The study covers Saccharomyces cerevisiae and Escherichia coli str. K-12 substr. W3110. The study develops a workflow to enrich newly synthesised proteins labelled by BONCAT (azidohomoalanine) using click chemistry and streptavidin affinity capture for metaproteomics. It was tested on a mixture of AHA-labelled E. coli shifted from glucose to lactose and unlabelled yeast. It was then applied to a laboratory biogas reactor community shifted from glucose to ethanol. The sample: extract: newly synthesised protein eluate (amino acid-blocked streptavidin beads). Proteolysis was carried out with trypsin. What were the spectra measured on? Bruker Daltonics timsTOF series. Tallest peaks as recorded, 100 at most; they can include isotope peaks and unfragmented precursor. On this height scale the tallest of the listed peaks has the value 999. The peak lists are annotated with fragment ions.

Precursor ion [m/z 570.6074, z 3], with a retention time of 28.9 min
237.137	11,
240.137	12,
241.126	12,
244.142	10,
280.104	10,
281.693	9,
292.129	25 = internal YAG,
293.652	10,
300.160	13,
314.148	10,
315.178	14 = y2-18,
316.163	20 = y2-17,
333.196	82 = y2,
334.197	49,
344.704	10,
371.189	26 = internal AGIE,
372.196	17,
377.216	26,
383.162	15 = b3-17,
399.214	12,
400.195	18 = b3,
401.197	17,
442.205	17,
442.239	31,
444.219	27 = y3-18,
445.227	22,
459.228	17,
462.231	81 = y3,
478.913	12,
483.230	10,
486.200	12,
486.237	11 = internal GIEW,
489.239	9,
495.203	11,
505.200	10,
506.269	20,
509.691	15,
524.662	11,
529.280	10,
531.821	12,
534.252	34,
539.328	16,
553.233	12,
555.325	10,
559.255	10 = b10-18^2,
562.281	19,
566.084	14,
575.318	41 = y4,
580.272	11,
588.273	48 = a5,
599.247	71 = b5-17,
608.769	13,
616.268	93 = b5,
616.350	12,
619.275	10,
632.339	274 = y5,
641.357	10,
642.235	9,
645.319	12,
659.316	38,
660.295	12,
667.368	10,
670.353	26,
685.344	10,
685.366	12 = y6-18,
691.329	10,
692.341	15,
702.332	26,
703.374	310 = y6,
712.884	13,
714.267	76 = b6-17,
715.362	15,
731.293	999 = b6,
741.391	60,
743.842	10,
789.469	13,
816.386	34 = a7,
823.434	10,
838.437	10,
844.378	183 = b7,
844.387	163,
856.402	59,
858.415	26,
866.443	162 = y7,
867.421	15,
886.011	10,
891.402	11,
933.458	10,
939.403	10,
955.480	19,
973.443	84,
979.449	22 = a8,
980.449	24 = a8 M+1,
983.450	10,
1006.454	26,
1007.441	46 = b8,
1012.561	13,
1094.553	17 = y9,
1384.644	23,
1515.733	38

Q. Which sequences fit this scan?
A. RENSEDIYAGIEWK [99%]

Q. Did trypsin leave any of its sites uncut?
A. The chain stayed uncut after R1, which makes 1.

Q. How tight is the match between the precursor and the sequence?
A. Compared with the calculated m/z (570.6092), the error amounts to -3.1 ppm.